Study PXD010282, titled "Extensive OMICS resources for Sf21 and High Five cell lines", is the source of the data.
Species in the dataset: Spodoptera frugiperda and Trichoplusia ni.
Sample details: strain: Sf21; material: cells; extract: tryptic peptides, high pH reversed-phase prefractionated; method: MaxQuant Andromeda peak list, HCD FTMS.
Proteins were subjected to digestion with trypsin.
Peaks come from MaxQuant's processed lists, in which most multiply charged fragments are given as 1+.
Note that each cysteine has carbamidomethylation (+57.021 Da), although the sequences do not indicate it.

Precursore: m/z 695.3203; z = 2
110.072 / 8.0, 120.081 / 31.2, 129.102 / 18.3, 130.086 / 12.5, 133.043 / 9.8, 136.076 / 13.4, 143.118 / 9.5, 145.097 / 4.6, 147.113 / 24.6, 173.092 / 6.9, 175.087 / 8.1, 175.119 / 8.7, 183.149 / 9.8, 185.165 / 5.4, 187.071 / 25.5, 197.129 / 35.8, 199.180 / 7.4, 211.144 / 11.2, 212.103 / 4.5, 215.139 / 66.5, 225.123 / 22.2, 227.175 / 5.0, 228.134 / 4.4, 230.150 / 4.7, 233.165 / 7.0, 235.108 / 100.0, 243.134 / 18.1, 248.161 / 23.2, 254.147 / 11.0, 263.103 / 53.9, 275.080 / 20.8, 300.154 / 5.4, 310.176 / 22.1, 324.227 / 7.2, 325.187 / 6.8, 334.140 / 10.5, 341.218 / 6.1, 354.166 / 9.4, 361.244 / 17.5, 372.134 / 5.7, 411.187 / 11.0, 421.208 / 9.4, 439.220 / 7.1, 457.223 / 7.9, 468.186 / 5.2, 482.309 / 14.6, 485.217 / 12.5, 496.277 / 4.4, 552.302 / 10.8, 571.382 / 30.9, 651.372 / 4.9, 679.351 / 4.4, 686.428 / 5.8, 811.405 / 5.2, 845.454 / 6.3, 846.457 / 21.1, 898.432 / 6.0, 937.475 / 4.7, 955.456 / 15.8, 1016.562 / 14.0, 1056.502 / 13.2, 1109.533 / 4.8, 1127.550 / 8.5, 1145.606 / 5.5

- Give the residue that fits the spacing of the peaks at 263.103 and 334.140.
  Subtraction gives 71.037, which matches the residue mass of alanine (A) (71.037).

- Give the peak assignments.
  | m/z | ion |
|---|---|
| 147.11 | y1 +K |
| 310.18 | y2 +Y |
| 439.22 | y3 +E |
| 552.30 | y4 +L |
| 651.37 | y5 +V |
| 811.41 | y6 +C |
| 898.43 | y7 +S |
| 955.46 | y8 +G |
| 1056.50 | y9 +T |
| 1127.55 | y10 +A |
| 263.10 | b2 +DF |
| 334.14 | b3 +A |
| 129.10 | y1-H2O |
| 130.09 | y1-NH3 |
| 421.21 | y3-H2O |
| 1109.53 | y10-H2O |
| 235.11 | a2 |
| 120.08 | imm. F |
| 133.04 | imm. C(cam) |
| 136.08 | imm. Y |

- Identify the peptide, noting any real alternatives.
  DFATGSCVLEYK
Match confidence: very high, 99%

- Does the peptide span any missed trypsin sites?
  Zero.

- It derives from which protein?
  tRNA (cytosine(34)-C(5))-methyltransferase (LOC118277603, A0A9R0DS07, Spodoptera frugiperda), residues 632 to 643; the same sequence is also encoded elsewhere (other genes: 1).

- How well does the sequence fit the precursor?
  Calc. m/z 695.3214, error -1.6 ppm.